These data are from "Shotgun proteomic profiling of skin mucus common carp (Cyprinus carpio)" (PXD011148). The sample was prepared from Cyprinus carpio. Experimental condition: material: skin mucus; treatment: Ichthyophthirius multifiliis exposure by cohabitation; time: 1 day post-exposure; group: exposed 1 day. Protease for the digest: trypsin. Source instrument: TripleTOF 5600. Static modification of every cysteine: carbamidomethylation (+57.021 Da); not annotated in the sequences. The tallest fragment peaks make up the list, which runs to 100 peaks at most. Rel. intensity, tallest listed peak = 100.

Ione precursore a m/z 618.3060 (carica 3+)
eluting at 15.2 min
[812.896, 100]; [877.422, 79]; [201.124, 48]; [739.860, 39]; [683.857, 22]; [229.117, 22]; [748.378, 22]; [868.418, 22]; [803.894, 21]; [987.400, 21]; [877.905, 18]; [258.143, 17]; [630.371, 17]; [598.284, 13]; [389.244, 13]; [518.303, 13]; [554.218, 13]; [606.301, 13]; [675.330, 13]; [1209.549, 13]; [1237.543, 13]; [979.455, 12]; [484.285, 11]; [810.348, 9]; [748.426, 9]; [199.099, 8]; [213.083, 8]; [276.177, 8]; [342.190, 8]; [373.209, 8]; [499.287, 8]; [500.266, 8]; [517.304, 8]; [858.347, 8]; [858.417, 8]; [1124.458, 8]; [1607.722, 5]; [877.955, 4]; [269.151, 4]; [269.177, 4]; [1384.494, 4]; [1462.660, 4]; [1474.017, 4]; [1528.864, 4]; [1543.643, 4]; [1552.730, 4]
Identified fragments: 201.124 (a_2), 229.117 (b_2), 258.143 (y_2-H2O), 342.190 (int. RAN), 389.244 (y_3), 499.287 (y_4-H2O), 500.266 (y_4-NH3), 517.304 (y_4), 630.371 (y_5), 683.857 (y_11^2), 739.860 (y_12-NH3^2), 748.378 (y_12^2), 803.894 (y_13-H2O^2), 812.896 (y_13^2), 868.418 (y_14-H2O^2), 877.422 (y_14^2)
Peptide: VEEEEERANHLQLEK (confidence 99%)
Mods: none
Precursor mass error: -0.1 ppm
Explained intensity: 62%
Bonds covered: 7 of 14
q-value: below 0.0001
Observed mass: 1851.896 Da